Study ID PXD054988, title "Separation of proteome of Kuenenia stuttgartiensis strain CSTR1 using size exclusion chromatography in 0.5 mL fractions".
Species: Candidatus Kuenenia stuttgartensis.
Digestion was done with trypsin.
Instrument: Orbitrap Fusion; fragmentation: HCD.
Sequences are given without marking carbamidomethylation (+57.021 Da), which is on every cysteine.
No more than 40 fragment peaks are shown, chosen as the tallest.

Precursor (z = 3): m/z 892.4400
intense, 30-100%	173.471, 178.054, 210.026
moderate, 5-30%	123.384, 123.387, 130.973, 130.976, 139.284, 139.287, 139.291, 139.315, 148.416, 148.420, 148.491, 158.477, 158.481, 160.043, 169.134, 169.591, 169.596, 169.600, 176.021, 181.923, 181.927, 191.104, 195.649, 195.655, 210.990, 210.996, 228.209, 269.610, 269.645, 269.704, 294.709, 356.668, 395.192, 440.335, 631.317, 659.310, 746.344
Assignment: EIMDGISPVGPVYQAGTLSGNPVAMTA, 0.60
Observed mass: 2674.298 Da
Peak annotations: 191.104: y2, 659.310: b6, 746.344: b7, 631.317: a6